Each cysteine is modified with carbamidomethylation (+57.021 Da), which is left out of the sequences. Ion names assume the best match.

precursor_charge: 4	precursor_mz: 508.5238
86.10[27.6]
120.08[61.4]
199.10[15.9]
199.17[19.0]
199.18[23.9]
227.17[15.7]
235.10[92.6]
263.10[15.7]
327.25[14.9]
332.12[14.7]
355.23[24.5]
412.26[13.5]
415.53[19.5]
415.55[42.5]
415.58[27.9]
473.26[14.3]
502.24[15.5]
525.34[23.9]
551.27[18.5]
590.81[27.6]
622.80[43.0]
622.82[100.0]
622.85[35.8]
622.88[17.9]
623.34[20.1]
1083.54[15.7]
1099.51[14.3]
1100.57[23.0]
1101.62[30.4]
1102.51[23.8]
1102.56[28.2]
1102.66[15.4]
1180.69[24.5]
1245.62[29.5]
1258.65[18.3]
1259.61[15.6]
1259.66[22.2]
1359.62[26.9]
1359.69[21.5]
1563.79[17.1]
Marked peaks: Imm-L/I 86.10, a2+ 199.17, b2+ 227.17, b4+ 355.23, y10+++ 415.53, y4+ 473.26, b6+ 525.34, y10++ 622.80, y9-CH4SO+ 1083.54, y11+ 1359.62
Interpretation: ILAGLGFDPEM[Oxidation]QNRPTQK (90%)
PTMs: oxidation on M11; Calculated monoisotopic mass: 2030.0255 Da; Error: +20.0 ppm; Cleavages seen: 6 of 17; Order not shown by the fragments: A3-G4, L5-G6, P9-R14, P15-K18

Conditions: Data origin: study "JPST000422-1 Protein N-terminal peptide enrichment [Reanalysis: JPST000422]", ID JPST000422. Protein digestion was performed with trypsin. The instrument in this experiment was Orbitrap Fusion Lumos.